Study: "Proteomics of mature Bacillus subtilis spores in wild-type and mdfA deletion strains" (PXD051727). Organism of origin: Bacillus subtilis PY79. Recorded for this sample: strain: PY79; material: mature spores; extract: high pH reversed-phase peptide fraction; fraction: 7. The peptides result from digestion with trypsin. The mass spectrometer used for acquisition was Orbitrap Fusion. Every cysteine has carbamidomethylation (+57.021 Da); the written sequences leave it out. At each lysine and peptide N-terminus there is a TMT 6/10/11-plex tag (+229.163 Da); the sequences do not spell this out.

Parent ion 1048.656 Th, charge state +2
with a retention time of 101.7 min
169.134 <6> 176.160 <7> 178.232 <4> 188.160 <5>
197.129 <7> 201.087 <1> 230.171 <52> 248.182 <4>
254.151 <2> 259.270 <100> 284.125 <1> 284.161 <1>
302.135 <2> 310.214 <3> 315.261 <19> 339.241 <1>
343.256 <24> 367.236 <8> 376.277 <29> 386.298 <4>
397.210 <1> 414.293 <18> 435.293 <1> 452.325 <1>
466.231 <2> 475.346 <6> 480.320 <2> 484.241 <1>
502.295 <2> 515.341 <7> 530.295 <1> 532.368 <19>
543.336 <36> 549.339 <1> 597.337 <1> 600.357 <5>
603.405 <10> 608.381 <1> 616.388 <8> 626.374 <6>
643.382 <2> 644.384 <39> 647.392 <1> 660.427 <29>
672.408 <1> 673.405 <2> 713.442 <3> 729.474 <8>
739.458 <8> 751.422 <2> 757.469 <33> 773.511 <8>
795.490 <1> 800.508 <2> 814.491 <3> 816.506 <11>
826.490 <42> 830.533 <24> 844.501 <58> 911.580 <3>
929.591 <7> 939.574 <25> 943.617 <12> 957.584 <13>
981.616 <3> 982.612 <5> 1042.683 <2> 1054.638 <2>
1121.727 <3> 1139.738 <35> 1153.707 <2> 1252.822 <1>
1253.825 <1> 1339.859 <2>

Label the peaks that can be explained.
376.277: y1, 475.346: y2, 532.368: y3, 603.405: y4, 660.427: y5, 773.511: y6, 830.533: y7, 943.617: y8, 1042.683: y9, 1139.738: y10, 1252.822: y11, 1339.859: y12, 343.256: b1, 414.293: b2, 543.336: b3, 644.384: b4, 757.469: b5, 844.501: b6, 957.584: b7, 1054.638: b8, 1153.707: b9, 626.374: b4-H2O, 739.458: b5-H2O, 826.490: b6-H2O, 939.574: b7-H2O, 315.261: a1, 386.298: a2, 515.341: a3, 616.388: a4, 729.474: a5, 816.506: a6, 929.591: a7, 169.134: PV-CO internal, 197.129: PV internal, 201.087: AE internal, 284.125: AET-H2O internal, 302.135: AET internal, 310.214: IPV internal, 367.236: PVIG internal, 480.320: PVIGI internal, 230.171: whole tag, 1253.825: y11 iso1

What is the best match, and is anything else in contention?
- IAETLSIPVIGIGAGVK	confident, 99%

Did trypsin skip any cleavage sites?
No.

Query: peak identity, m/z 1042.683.
Peak at m/z 1042.683, assigned y9: the last 9 residues (VIGIGAGVK), charge 1+.